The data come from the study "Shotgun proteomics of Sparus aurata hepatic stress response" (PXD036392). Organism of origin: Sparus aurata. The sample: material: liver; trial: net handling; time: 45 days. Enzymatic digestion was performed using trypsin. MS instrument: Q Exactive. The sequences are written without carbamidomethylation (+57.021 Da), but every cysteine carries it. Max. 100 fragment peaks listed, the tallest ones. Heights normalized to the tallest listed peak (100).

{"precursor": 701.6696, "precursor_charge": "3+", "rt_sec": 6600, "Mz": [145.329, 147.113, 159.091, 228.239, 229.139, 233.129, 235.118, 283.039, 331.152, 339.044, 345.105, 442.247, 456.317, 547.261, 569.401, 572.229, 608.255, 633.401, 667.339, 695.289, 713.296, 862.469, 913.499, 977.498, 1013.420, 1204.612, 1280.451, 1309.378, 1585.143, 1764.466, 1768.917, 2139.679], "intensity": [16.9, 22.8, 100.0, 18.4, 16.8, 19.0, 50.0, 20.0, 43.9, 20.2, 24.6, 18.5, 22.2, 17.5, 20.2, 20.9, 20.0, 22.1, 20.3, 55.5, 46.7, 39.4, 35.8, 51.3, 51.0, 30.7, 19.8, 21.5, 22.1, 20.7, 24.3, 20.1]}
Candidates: {"HPNYNSWNIDNDIM[Oxidation]LIK": "99%"}
Mods: oxidation on M14; Elemental formula: C93H139N25O29S; Calculated monoisotopic mass: 2101.9891 Da; Matched intensity: 67%; Bonds covered: 8 of 16; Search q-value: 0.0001; Measured neutral mass: 2101.987 Da; Residues whose order the peaks leave open: H1-P2, N3-S6, N11-D12, I13-I16
Labelled peaks: y1 = 147.113 | y5 = 633.401 | y7 = 862.469 | y8 = 977.498 | y10 = 1204.612 | b2 = 235.118 | b6 = 713.296 | b8 = 1013.420 | y4-CH4SO = 456.317 | y5-CH4SO = 569.401 | y8-CH4SO = 913.499 | b3-H2O = 331.152 | b5-H2O = 608.255 | b6-H2O = 695.289 | int DND = 345.105 | immonium W = 159.091